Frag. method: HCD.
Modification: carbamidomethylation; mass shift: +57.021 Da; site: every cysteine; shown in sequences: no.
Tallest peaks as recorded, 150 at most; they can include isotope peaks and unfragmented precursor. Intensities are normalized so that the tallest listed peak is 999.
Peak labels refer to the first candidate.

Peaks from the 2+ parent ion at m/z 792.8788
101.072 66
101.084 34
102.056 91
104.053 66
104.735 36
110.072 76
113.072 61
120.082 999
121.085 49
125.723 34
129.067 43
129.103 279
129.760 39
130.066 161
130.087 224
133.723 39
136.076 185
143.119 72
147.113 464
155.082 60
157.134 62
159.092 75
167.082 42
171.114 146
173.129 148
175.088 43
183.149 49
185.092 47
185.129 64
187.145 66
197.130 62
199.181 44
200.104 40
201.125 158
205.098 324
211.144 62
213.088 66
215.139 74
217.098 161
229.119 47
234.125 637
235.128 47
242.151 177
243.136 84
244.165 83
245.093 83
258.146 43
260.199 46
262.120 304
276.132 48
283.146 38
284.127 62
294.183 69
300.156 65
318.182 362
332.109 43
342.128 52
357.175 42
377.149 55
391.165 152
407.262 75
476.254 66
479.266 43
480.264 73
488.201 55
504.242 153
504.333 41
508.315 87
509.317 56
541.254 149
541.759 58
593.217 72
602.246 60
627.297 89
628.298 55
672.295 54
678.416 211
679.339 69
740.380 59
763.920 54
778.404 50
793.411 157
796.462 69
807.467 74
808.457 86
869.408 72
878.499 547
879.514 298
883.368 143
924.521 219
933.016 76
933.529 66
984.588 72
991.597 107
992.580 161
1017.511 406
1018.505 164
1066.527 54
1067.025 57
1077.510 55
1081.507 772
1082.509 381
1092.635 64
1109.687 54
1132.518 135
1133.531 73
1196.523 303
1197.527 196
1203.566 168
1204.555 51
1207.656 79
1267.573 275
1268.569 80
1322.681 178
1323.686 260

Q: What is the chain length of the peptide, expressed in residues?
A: 13 residues in total.

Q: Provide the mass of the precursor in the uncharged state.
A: Applying (m/z − 1.00728) × 2 yields 1583.743 Da.

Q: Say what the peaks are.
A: 147.113 (y1 +K), 294.183 (y2 +F), 480.264 (y3 +W), 627.297 (y4 +M[Oxidation]), 740.380 (y5 +I), 1081.507 (y8 +PDE), 541.254 (y8²⁺), 1196.523 (y9 +D), 1267.573 (y10 +A), 205.098 (b2 +FG), 318.182 (b3 +I), 504.242 (b5 +AD), 129.103 (y1-H2O), 130.087 (y1-NH3), 1017.511 (y8-CH4SO), 1203.566 (y10-CH4SO), 476.254 (a5), 242.151 (internal-GIA), 284.127 (internal-ADP), 300.156 (internal-IAD), 342.128 (internal-PDE), 357.175 (internal-GIAD), 102.056 (immonium E), 104.053 (immonium M), 120.082 (immonium F), 159.092 (immonium W), 121.085 (immonium F M+1), 541.759 (y8²⁺ M+1), 628.298 (y4 M+1), 1018.505 (y8-CH4SO M+1), 1082.509 (y8 M+1), 1197.527 (y9 M+1), 1268.569 (y10 M+1)

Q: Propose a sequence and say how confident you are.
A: FGIADPDEIM[Oxidation]WFK [99%]
Further peaks fit a co-eluting peptide: NFDDTIAEGITFIK, charge 2, m/z 792.41; its peaks: 260.199 (y2), 262.120 (b2), 377.149 (b3), 508.315 (y4), 678.416 (y6), 807.467 (y7), 878.499 (y8), 1092.635 (y10), 1207.656 (y11), 1322.681 (y12)